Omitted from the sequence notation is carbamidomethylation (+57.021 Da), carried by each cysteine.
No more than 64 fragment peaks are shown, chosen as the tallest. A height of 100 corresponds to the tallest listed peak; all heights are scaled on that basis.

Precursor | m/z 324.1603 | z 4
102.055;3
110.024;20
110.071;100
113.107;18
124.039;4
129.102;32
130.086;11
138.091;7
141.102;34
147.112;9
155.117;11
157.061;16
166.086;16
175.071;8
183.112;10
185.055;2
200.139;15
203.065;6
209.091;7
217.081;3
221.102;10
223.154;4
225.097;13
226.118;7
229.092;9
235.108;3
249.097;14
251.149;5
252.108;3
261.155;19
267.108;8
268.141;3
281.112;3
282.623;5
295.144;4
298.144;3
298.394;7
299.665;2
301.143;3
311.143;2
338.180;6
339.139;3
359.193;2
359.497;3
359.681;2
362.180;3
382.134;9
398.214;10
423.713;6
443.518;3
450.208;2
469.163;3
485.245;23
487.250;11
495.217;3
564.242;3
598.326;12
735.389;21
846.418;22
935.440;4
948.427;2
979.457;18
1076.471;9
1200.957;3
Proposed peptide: NLSDEHLSHNK
Certainty: 0.99
PTMs: none
Molecular formula: C53H84N18O20
Theoretical neutral mass: 1292.6109 Da
Share of listed intensity explained: 61%
Backbone bonds with an ion: 7 of 10
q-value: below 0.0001
Protein: Transcription elongation factor GreA (greA, A0AA87NKW6)
Assignments: {"110.071": "imm. H", "129.102": "y1-H2O", "485.245": "y4", "846.418": "y7-H2O", "735.389": "y6", "261.155": "y2", "979.457": "y8", "200.139": "a2", "249.097": "internal EH-H2O", "225.097": "internal SH", "598.326": "y5", "130.086": "y1-NH3", "398.214": "y3", "382.134": "internal DEH", "147.112": "y1", "175.071": "internal SD-CO", "267.108": "internal EH", "338.180": "internal HLS", "423.713": "y7-H2O++", "203.065": "internal SD", "251.149": "internal HL", "223.154": "internal HL-CO", "252.108": "internal HN", "102.055": "imm. E", "339.139": "internal SHN", "469.163": "internal SDEH", "495.217": "internal DEHL", "359.193": "y6-H2O++", "359.681": "y6-NH3++", "299.665": "y5++", "185.055": "internal SD-H2O"}

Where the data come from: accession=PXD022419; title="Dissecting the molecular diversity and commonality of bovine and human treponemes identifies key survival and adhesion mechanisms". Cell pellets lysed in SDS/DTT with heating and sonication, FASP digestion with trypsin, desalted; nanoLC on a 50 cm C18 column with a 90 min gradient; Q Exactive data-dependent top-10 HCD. The sample: material: cell pellet. Protease for the digest: trypsin. Spectra were acquired on Q Exactive.